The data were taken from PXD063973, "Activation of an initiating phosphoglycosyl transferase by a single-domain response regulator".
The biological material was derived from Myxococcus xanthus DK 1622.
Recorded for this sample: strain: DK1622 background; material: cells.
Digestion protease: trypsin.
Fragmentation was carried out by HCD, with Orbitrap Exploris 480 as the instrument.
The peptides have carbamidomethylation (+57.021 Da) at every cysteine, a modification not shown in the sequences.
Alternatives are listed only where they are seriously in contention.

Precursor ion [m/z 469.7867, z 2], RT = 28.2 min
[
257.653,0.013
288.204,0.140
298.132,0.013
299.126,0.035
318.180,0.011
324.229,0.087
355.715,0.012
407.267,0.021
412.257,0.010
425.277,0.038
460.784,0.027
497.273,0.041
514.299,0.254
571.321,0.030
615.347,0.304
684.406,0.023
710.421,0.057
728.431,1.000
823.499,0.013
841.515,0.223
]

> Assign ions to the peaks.
257.653 = y4++, 288.204 = y2+, 324.229 = b3+, 355.715 = y6-H2O++, 407.267 = b4-H2O+, 412.257 = y7-H2O++, 425.277 = b4+, 460.784 = prec-H2O++, 497.273 = y4-NH3+, 514.299 = y4+, 615.347 = y5+, 710.421 = y6-H2O+, 728.431 = y6+, 823.499 = y7-H2O+, 841.515 = y7+

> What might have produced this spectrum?
PILTPELR (confidence 0.99)

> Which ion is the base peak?
Peak m/z 728.431 -> y6+: the last 6 residues (LTPELR), charge 1+.

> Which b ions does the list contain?
b3 and b4.

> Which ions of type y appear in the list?
y2, y4, y5, y6 and y7.

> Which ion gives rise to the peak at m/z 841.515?
That's y7+ at m/z 841.515, in other words the last 7 residues (ILTPELR), charge 1+.